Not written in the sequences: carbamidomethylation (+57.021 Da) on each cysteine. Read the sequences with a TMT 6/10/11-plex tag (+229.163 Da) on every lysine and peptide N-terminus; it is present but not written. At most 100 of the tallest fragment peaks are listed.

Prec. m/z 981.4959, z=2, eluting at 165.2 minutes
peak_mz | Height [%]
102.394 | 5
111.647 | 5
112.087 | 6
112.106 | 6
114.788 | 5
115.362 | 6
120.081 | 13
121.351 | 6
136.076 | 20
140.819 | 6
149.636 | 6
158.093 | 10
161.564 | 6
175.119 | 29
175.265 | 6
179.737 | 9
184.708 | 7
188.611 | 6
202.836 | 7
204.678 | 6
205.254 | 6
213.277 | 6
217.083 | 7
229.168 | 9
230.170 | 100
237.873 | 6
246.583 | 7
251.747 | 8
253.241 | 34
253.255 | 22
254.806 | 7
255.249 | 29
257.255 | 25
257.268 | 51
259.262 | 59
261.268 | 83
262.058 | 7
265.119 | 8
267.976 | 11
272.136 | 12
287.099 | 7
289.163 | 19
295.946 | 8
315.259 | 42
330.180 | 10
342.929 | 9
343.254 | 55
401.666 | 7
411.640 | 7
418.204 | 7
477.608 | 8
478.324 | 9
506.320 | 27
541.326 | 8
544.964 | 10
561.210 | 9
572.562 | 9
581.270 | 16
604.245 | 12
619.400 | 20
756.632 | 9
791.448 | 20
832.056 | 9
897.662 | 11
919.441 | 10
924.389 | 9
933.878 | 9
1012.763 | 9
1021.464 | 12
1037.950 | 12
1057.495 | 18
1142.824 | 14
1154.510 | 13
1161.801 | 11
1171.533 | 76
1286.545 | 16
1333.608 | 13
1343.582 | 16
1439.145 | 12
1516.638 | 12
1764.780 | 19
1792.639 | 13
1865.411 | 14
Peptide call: LYIGN(+0.98)NFLSEYEGGR (99%)
Mods: deamidation on N5
Theoretical neutral mass: 1960.9733 Da
Share of listed intensity explained: 40%
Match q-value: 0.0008
Source protein: Protein disulfide isomerase family A, member 5 (MGAL_10B034982, A0A8B6H751)
Protein positions: 388-402
Protein's organism: Mytilus galloprovincialis
Observed mass: 1960.977 Da
Stretches of unproven order: G4-N5, F7-E10
Explained peaks: 230.170 intact tag, 1171.533 y10+, 343.254 b1+, 315.259 a1+, 175.119 y1+, 506.320 b2+, 791.448 b5+, 136.076 immonium Y, 619.400 b3+, 289.163 y3+, 1057.495 y9+, 1343.582 y12+, 581.270 y5+, 120.081 immonium F, 1154.510 y10-NH3+, 272.136 y3-NH3+, 158.093 y1-NH3+, 478.324 a2+, 287.099 internal GN(+0.98)N, 418.204 y4+, 112.087 immonium R-NH3

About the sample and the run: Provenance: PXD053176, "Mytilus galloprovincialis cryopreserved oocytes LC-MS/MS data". Taxon: Mytilus galloprovincialis. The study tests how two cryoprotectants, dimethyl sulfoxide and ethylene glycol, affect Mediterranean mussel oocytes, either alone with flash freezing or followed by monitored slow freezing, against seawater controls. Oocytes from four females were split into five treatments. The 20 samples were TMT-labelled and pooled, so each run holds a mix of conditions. Recorded for this sample: material: oocytes; multiplexed conditions: seawater control, DMSO 1.5 M, ethylene glycol 1.5 M, each cryoprotectant with flash freezing or monitored slow freezing; fraction: 4. Digest: trypsin. The spectra were recorded on LTQ Orbitrap Elite.